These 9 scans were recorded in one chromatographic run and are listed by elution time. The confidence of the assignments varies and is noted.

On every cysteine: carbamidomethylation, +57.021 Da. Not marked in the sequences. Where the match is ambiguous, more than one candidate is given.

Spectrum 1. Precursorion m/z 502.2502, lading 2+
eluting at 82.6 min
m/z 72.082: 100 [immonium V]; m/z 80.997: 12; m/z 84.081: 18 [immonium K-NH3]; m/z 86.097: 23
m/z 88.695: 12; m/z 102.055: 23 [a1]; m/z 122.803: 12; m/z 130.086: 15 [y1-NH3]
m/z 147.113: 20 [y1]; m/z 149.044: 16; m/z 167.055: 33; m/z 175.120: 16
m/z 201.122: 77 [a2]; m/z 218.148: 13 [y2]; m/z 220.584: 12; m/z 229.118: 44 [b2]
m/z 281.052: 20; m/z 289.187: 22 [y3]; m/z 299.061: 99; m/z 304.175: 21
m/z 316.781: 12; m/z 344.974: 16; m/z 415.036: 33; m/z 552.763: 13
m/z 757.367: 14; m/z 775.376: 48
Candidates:
1. EVNPGTDAAK picked at isotope +2 [50%]
2. VEEADELAK [15%]

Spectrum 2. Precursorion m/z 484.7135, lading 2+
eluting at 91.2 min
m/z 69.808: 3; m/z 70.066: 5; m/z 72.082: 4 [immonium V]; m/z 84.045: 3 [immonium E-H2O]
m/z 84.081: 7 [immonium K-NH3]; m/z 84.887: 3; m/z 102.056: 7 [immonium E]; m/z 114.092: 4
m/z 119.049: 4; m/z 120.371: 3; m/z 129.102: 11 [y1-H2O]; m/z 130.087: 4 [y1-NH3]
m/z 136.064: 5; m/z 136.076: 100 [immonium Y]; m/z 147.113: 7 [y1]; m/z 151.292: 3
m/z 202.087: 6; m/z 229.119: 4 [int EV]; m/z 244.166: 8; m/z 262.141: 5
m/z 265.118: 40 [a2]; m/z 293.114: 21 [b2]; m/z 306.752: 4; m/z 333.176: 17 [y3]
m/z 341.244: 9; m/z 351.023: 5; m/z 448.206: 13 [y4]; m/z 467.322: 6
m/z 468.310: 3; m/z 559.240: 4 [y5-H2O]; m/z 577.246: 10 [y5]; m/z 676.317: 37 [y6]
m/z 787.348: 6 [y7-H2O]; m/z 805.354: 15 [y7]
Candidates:
1. YEVEDGEK [99%]

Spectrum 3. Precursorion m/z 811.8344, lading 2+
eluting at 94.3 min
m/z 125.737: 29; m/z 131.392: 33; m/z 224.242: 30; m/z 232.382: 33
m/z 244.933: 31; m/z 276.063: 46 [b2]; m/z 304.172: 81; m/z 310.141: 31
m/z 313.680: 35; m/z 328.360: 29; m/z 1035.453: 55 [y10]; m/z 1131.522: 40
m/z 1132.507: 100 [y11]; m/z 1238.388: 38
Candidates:
1. DCTNPPPSN[Deamidated]GGAFCK [60%]

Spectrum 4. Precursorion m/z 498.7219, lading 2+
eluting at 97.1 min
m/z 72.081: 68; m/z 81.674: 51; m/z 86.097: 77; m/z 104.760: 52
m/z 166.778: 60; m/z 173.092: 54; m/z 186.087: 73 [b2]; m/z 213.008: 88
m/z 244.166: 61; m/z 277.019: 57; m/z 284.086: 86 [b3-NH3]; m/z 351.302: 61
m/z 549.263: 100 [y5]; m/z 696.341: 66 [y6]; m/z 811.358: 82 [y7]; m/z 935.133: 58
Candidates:
1. GQDFTGSER [85%]

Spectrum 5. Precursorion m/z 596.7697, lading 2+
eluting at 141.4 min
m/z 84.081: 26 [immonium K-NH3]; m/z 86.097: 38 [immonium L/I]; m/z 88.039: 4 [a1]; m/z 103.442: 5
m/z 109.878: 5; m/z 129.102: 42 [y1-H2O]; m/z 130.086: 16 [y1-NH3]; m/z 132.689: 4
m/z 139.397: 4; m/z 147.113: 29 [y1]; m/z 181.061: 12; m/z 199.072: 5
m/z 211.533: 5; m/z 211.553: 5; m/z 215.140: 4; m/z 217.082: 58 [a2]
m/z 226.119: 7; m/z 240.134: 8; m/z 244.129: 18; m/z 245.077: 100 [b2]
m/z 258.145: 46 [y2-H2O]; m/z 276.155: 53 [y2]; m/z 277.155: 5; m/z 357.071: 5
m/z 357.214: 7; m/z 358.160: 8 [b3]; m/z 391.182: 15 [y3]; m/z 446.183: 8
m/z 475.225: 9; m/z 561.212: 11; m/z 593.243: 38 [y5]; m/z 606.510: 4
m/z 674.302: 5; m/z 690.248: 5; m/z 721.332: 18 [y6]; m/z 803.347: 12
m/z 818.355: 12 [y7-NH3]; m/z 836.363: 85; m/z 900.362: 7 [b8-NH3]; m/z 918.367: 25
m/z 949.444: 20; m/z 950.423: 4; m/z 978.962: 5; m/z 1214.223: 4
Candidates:
1. DELNKSDDEK [99%]

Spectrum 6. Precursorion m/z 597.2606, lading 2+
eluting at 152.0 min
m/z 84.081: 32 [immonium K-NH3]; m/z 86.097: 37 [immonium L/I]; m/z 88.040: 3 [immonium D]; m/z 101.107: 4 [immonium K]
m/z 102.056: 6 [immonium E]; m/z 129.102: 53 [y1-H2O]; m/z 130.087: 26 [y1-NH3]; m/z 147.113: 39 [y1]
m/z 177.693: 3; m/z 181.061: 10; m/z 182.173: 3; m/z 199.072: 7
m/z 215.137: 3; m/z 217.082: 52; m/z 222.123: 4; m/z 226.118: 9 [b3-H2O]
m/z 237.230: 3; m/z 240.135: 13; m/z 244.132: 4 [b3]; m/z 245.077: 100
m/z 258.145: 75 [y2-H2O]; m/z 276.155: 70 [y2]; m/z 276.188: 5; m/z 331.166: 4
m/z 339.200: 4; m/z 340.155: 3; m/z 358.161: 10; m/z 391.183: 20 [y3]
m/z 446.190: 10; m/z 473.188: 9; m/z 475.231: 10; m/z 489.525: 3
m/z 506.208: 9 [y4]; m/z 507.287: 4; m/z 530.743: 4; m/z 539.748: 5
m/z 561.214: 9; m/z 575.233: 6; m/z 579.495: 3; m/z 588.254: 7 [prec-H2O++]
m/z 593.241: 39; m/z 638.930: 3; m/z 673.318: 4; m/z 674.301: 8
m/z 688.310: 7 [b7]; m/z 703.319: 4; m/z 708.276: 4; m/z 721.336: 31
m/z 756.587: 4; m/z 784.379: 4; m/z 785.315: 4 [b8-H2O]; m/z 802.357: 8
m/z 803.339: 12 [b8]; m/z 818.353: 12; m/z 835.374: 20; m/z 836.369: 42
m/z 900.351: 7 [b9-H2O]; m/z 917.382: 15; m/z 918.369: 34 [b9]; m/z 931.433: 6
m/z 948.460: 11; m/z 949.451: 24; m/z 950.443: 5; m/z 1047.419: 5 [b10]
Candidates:
1. VSGCLNGDDEK [90%]

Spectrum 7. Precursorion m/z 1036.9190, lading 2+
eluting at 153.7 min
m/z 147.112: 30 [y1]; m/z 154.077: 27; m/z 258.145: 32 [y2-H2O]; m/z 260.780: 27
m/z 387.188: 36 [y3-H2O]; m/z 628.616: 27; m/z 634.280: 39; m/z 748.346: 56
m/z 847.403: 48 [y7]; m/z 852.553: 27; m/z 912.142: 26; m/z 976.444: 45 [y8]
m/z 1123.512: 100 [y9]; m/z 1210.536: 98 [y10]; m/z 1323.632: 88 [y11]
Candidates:
1. DDNEEM[Oxidation]LSFEVDEVEEK [90%]

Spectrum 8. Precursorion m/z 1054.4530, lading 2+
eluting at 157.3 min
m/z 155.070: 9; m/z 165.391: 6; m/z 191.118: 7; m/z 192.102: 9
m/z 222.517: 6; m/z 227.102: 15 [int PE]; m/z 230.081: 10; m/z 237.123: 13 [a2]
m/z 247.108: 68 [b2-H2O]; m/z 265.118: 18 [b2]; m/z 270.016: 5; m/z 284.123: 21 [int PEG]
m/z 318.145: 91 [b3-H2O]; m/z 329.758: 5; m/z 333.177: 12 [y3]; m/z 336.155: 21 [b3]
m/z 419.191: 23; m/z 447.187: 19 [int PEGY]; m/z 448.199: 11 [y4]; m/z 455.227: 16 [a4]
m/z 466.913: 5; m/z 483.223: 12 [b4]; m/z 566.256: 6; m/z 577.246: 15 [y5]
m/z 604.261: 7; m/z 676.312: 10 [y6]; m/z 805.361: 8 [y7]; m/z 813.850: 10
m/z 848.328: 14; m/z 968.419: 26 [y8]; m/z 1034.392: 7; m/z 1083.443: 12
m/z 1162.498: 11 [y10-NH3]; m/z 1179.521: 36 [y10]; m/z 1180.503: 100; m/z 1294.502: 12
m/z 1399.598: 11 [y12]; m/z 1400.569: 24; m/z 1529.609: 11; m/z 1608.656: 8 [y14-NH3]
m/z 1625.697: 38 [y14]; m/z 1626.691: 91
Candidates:
1. YTAFPEGYPNYEVEDGEK [90%]

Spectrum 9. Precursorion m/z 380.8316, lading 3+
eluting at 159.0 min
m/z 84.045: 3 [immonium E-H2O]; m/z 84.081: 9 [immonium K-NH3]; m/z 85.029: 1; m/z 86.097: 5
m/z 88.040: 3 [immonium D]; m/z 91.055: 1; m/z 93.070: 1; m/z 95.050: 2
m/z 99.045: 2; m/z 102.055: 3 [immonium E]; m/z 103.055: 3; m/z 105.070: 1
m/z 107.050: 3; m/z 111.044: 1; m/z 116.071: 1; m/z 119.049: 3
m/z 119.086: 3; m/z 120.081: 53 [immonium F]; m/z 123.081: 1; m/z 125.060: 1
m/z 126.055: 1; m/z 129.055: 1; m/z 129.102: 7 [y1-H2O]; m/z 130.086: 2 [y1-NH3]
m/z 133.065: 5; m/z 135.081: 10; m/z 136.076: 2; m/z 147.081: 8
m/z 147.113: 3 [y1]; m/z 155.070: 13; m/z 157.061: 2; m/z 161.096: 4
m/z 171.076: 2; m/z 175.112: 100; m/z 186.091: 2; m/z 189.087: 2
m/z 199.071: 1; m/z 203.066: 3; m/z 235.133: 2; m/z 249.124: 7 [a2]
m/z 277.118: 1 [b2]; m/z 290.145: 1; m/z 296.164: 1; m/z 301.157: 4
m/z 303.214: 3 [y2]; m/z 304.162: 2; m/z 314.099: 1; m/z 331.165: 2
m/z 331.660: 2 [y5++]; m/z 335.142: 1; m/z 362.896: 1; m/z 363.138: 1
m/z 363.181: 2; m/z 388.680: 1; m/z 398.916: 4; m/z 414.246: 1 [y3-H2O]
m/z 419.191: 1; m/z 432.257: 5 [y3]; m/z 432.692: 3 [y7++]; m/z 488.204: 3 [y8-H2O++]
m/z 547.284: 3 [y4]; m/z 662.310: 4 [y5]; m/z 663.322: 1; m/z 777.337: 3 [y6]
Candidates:
1. FESDDN[Deamidated]ERK [98%]

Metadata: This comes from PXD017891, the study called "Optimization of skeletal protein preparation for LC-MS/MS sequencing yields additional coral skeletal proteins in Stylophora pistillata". This sample is of Stylophora pistillata origin. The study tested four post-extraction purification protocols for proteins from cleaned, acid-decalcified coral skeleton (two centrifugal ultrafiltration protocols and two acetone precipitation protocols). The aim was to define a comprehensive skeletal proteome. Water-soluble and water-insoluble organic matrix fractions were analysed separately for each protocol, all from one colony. Digestion of the proteins employed trypsin. These spectra were measured on Orbitrap Fusion Lumos.